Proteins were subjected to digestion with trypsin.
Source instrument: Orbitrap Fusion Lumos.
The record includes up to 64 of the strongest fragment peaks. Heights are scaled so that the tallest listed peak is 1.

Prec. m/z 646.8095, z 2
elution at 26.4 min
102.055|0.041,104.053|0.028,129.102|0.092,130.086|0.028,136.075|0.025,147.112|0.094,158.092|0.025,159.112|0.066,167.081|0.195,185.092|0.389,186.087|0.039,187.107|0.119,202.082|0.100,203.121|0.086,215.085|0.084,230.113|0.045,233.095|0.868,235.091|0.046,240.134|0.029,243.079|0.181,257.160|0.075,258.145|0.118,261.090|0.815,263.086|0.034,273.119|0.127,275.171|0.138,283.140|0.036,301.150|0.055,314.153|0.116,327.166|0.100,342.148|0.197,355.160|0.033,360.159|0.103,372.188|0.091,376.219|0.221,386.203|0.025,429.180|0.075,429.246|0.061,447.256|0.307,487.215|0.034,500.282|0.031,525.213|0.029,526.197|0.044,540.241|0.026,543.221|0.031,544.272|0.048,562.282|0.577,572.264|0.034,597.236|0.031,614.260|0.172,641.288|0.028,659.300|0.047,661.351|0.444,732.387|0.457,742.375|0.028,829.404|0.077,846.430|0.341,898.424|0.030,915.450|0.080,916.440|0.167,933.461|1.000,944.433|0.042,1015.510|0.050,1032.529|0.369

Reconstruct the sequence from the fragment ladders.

The uncharged mass of the precursor at m/z 646.8095 (2+) is 1291.604 Da.

The y-ion series, read from the C-terminus, with a start of 19.018 (water plus a proton):
y1 147.112: +128.094 = K
y2 275.171: +128.059 = Q
y3 376.219: +101.048 = T
y4 447.256: +71.037 = A
y5 562.282: +115.026 = D
y6 661.351: +99.069 = V
y7 732.387: +71.036 = A
y8 846.430: +114.043 = N
y9 933.461: +87.031 = S
y10 1032.529: +99.068 = V
MH+ exceeds the last y ion by 260.08, corresponding to a gap (could be E + M, in either order)

Series: b; read from: N-terminus; start: a proton (1.007):
b2 261.090: +260.083 = a gap (could be E + M, in either order)
b3 360.159: +99.069 = V

These singly charged ions give only part of the sequence: (260.083 Da)VSNAVDATQK.

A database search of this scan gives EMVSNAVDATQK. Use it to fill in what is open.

260.083 = EM (calculated 260.083)
Calculated mass 1291.608 Da; observed 1291.604 Da.

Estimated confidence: 0.99
Peak annotations:
y_1 147.11
y_2 275.17
y_3 376.22
y_4 447.26
y_5 562.28
y_6 661.35
y_7 732.39
y_8 846.43
y_9 933.46
y_10 1032.53
b_2 261.09
b_3 360.16
y_1-H2O 129.10
y_1-NH3 130.09
y_2-H2O 257.16
y_2-NH3 258.15
y_4-H2O 429.25
y_5-H2O 544.27
y_8-NH3 829.40
y_9-H2O 915.45
y_9-NH3 916.44
y_10-NH3 1015.51
b_2-H2O 243.08
b_3-H2O 342.15
b_4-H2O 429.18
b_5-H2O 543.22
b_6-H2O 614.26
a_1 102.06
a_2 233.10
internal NA-CO 158.09
internal VS-CO 159.11
internal NA 186.09
internal VS 187.11
internal SN 202.08
internal TQ 230.11
internal SNA 273.12
internal VSN-H2O 283.14
internal VSN 301.15
internal VSNA 372.19
immonium M 104.05